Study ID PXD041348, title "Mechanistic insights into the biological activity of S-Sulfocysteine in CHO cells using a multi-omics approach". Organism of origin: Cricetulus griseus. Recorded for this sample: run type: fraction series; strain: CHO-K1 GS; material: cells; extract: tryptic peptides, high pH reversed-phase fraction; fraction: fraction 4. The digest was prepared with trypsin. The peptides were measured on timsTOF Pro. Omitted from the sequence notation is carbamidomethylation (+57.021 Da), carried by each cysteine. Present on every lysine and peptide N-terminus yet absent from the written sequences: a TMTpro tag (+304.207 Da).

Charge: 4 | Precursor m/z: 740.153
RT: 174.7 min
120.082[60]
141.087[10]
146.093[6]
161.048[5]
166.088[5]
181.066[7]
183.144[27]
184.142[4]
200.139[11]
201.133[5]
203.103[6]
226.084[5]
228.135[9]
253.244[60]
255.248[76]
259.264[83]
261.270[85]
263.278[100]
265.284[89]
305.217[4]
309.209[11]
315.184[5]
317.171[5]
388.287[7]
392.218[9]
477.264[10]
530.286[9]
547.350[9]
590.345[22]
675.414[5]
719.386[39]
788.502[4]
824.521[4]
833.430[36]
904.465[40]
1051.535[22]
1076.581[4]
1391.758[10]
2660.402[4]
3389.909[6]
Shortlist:
#1 GDLENAFLNLVQCIQNKPLY: 90%
Theoretical neutral mass: 2956.5978 Da; Share of listed intensity explained: 28%; Peptide ends: one end was not made by the enzyme; Order not fixed by the main ion series: G1-D2, L8-L10, V11-N16, P18-Y20
Matched peaks:
  120.08 imm(F)
  392.22 y_3
  477.26 b_2
  590.35 b_3
  675.41 QNK internal
  719.39 b_4
  824.52 y_4
  833.43 b_5
  904.47 b_6
  1051.54 b_7
  1391.76 b_10